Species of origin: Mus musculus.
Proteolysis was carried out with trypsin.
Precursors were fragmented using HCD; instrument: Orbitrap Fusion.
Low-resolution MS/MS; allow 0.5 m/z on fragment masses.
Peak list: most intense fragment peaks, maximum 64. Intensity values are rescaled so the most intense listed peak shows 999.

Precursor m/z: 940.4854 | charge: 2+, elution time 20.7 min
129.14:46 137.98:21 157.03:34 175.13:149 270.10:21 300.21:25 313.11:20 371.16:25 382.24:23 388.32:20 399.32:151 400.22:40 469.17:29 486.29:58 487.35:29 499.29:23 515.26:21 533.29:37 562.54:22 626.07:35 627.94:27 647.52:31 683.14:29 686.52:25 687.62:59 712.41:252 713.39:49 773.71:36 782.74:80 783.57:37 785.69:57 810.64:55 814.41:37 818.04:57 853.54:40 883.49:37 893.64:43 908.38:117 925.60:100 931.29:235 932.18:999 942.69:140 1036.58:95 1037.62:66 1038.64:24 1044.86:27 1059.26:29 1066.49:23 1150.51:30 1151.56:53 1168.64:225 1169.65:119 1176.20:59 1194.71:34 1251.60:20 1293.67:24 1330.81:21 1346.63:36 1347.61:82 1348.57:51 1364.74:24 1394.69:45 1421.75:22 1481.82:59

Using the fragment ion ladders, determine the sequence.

The precursor sits at m/z 940.4854 with charge 2+, so the neutral mass is 1878.956 Da.

y series | from C-terminus | start H2O + H+ (19.018):
y1 175.13: +156.11 = R
y(n) 388.32: +213.19 = a gap that fits G + R, or N + V (order open)
y(n) 686.52: +298.20 = unidentified residues
y(n) 814.41: +127.89 = K/Q
y(n) 942.69: +128.28 = K/Q
y(n) 1168.64: +225.95 = a gap that fits E + P, or L/I + L/I (order open)
y(n) 1394.69: +226.05 = a gap that fits E + P, or L/I + L/I (order open)
y(n) 1481.82: +87.13 = S
The gap from the last y ion to the whole peptide (MH+) is 398.14, which corresponds to unidentified residues

b ions: N-terminus first, starting mass one proton (1.007):
b2 270.10: +269.09 = a gap that fits L/I + R (order open)
b3 399.32: +129.22 = E
b4 486.29: +86.97 = S
b6 712.41: +226.12 = a gap that fits E + P, or L/I + L/I (order open)
b(n) 1066.49: +354.08 = unidentified residues
b(n) 1194.71: +128.22 = K/Q
b(n) 1251.60: +56.89 = G
b(n) 1364.74: +113.14 = L/I

Given the precursor mass, the b ion at 1364.74 and the y ion at 388.32 break bonds that are 127.91 apart: K/Q

Together the steps give {269.09}ES{226.12}{225.95}(K/Q)(K/Q)GL(K/Q){213.19}R, with each open stretch written as its mass. L stands for leucine or isoleucine, which have the same mass.

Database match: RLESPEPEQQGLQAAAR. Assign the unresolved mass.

269.09: RL, 269.185 by calculation
226.12: PE, 226.095 by calculation
225.95: PE, 226.095 by calculation
213.19: AAA, 213.111 by calculation
Its calculated mass is 1878.955 Da, and the precursor gives 1878.956.

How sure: 0.99
Assigned peaks:
712.41	b6
931.29	precursor-H2O++
1168.64	y11
399.32	b3
175.13	y1
942.69	y9
1169.65	y11 iso1
925.60	y9-NH3
1347.61	b12-NH3
782.74	b14++
1481.82	y14
486.29	b4
1151.56	y11-NH3
1348.57	b12-NH3 iso1
713.39	b6 iso1
129.14	a1
1394.69	y13
400.22	b3 iso1
814.41	y8
1346.63	b12-H2O
1194.71	b10
686.52	y7
300.21	y3-NH3
1364.74	b12
1066.49	b9
382.24	b3-NH3
499.29	y5-NH3
270.10	b2
1251.60	b11
388.32	y4